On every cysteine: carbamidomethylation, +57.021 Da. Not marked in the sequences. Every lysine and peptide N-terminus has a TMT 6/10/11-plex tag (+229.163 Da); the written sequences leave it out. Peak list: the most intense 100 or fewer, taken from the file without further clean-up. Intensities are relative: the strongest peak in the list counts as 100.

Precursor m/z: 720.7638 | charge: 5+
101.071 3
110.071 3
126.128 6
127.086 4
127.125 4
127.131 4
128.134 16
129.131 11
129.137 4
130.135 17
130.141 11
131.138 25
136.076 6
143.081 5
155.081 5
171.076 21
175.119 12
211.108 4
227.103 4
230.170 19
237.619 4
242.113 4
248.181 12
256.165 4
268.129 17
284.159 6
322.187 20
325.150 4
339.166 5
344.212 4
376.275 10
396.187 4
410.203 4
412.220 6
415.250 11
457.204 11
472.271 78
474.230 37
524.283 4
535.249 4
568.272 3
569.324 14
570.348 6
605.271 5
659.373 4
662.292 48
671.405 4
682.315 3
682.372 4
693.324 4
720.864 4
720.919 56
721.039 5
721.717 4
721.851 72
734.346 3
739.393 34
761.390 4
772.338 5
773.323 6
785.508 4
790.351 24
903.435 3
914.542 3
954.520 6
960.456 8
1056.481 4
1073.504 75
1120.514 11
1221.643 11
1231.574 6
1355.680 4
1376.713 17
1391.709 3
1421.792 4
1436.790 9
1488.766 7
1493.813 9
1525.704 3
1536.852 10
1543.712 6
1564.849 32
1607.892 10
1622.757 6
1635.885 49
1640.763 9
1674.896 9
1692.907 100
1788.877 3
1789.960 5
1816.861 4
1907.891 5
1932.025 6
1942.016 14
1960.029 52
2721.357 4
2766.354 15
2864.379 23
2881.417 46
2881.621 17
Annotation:
175.119 → y1
474.230 → y4
237.619 → y4^2
605.271 → y5
662.292 → y6
790.351 → y7
903.435 → y8
960.456 → y9
1073.504 → y10
1231.574 → y12
1543.712 → y16
1640.763 → y17
1907.891 → y20
344.212 → b2
415.250 → b3
472.271 → b4
569.324 → b5
682.372 → b6
739.393 → b7
1436.790 → b12
1493.813 → b13
1564.849 → b14
1635.885 → b15
1692.907 → b16
1789.960 → b17
1960.029 → b19
457.204 → y4-17
772.338 → y7-18
773.323 → y7-17
1056.481 → y10-17
1525.704 → y16-18
1622.757 → y17-18
1674.896 → b16-18
1942.016 → b19-18
1536.852 → a14
1607.892 → a15
1932.025 → a19
127.086 → internal GP-28
143.081 → internal AA
155.081 → internal GP
171.076 → internal P(ox)G
211.108 → internal PP(ox)
227.103 → internal PE
242.113 → internal P(ox)GA
268.129 → internal GPP(ox)
284.159 → internal P(ox)GL
325.150 → internal GPP(ox)G
339.166 → internal AGPP(ox)
410.203 → internal PP(ox)GAA
412.220 → internal P(ox)GLQ
535.249 → internal PP(ox)GPP(ox)G
101.071 → imm. Q
230.170 → whole tag
126.128 → reporter
127.125 → reporter
127.131 → reporter
128.134 → reporter
129.131 → reporter
129.137 → reporter
130.135 → reporter
130.141 → reporter
131.138 → reporter
Assignment: GGAGPP(ox)GPEGGKGAAGPP(ox)GPP(ox)GAAGTP(ox)GLQGMP(ox)GER
Confidence in the match: 75%
Other candidates: something else (prob. 25%)
Precursor neutral mass: 3598.783 Da

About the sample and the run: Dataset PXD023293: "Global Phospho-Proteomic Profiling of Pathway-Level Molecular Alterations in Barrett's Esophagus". The sample under study is from Homo sapiens. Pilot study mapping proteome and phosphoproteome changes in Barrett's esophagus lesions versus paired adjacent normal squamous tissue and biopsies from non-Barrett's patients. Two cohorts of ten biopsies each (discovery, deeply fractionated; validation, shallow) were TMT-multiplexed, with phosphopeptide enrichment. Sample details: material: esophageal biopsy; multiplexed: Barrett's esophagus, paired adjacent normal and non-Barrett's control biopsies. Proteins were subjected to digestion with trypsin. Data were collected on Q Exactive HF-X. Processing: isotope clusters collapsed and converted to charge 1; other peaks left as measured.